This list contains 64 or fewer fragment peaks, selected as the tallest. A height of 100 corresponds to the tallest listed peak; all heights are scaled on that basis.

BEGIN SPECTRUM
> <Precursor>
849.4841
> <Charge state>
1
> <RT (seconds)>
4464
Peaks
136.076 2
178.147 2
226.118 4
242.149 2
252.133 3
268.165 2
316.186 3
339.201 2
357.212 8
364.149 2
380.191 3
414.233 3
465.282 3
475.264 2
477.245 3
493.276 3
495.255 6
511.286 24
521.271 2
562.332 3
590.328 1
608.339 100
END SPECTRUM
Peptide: LGAPPGPQL (confidence 0.99)
Formula: C39H64N10O11; Precursor error: +1.4 ppm; Bonds covered: 5 of 8; Organism: Homo sapiens
Peak annotations: 226.12 is int PQ, 242.15 is b3, 252.13 is int PPG, 339.20 is b4, 357.21 is y3, 380.19 is int PGPQ, 414.23 is y4, 465.28 is a6, 475.26 is b6-H2O, 477.25 is int PPGPQ, 493.28 is b6, 511.29 is y5, 562.33 is a7, 590.33 is b7, 608.34 is y6

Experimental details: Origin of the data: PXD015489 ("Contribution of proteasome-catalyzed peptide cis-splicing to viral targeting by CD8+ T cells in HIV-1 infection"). The sample comes from Homo sapiens. Enzyme field: none; sample not digested. For these measurements the instrument was Orbitrap Fusion Lumos.